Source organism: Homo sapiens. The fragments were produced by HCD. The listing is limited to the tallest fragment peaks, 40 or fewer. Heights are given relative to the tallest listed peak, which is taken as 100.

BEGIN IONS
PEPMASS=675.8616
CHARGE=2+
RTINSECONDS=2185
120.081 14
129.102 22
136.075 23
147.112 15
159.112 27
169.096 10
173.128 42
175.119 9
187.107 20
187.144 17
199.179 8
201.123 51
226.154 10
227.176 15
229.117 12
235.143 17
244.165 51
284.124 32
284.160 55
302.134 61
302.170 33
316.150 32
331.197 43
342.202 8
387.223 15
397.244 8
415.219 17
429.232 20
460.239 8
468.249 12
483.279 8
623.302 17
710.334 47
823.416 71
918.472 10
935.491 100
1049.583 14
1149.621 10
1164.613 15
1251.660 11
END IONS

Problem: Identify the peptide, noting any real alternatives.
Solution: VSDLLLSYESPK
Assignment confidence: secure, 99%

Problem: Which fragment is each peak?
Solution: y1-H2O = 129.102, immonium Y = 136.075, y1 = 147.112, a2 = 159.112, b2-H2O = 169.096, internal LS-CO = 173.128, b2 = 187.107, internal LL-CO = 199.179, internal LS = 201.123, y2-H2O = 226.154, internal LL = 227.176, internal DL = 229.117, y2 = 244.165, b3-H2O = 284.124, b3 = 302.134, internal SDL = 316.150, y3 = 331.197, internal DLL = 342.202, a4 = 387.223, b4 = 415.219, internal SDLL = 429.232, y4 = 460.239, y5 = 623.302, y6 = 710.334, y7 = 823.416, y9 = 1049.583, y10 = 1164.613

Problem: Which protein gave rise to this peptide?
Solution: Tubulin-specific chaperone E (TBCE, Q15813), residues 486 to 497.

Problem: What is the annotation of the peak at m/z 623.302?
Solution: m/z 623.302 represents y5, namely the last 5 residues (YESPK), charge 1+.

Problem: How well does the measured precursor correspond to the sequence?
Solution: The mass error is +0.6 ppm, as the calculated m/z is 675.8612.